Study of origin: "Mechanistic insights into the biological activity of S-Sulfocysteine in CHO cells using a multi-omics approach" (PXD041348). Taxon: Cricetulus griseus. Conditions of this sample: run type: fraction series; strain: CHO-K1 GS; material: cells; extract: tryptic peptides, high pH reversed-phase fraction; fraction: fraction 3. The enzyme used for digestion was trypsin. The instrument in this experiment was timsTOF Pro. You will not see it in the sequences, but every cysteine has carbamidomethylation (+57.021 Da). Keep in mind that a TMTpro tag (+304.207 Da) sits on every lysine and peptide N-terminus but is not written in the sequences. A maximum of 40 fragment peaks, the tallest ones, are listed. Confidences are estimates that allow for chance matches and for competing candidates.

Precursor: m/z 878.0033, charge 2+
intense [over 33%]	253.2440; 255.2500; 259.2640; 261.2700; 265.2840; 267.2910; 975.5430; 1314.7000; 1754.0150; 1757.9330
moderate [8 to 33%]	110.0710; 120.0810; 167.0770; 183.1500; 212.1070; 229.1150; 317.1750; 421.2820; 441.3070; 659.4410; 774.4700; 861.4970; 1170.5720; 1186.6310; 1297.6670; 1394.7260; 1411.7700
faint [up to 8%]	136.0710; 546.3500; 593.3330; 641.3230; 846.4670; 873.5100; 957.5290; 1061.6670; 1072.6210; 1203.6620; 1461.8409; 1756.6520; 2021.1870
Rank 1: QLIDSNPNQPLVI 99%
Modifications: only the fixed ones; Formula: C72[13C]7H132N18[15N]2O24; Precursor error: +1.2 ppm; Bonds covered: 8 of 12; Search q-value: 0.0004; Protein match: Alanine--tRNA ligase (Aars1, G3IG23); Location: 847-859; Taxon: Cricetulus griseus; Measured neutral mass: 1753.992 Da; Order taken from the database: Q1-L2, P7-N8, L11-I13
Labelled peaks:
975.5430 b6
1314.7000 b9
774.4700 b4
861.4970 b5
1411.7700 b10
1186.6310 b8
659.4410 b3
1297.6670 b9-NH3
441.3070 y4
1394.7260 b10-NH3
546.3500 b2
957.5290 b6-H2O